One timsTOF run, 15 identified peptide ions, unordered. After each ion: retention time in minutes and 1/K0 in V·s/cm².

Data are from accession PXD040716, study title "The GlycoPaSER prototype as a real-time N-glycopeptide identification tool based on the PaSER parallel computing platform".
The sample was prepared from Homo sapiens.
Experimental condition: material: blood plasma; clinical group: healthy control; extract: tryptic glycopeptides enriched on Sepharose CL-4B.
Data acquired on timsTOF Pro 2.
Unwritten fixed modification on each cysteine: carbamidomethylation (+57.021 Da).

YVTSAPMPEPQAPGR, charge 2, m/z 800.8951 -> 1/K0 0.986, RT 11.5 min
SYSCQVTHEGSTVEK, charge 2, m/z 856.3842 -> 1/K0 1.029, RT 7.3 min
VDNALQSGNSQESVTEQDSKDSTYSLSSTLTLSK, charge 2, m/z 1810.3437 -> 1/K0 1.443, RT 14.8 min
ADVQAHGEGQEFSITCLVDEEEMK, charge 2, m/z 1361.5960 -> 1/K0 1.257, RT 17.5 min
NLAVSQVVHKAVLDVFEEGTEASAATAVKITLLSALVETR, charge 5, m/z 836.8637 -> 1/K0 1.072, RT 28.0 min
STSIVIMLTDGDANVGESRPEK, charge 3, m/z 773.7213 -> 1/K0 1.002, RT 17.0 min
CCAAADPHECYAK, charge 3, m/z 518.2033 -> 1/K0 0.832, RT 1.6 min
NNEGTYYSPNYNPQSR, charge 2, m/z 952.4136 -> 1/K0 1.041, RT 9.9 min
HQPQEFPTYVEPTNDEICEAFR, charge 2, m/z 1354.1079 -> 1/K0 1.298, RT 16.5 min
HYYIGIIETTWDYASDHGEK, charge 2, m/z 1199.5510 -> 1/K0 1.302, RT 18.2 min
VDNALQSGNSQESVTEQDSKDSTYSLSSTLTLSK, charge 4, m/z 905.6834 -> 1/K0 1.078, RT 14.8 min
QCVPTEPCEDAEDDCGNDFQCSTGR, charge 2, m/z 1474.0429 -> 1/K0 1.264, RT 10.7 min
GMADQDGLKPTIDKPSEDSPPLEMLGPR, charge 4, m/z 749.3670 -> 1/K0 0.990, RT 15.9 min
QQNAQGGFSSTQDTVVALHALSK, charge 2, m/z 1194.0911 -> 1/K0 1.226, RT 15.3 min
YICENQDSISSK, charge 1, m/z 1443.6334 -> 1/K0 1.467, RT 8.1 min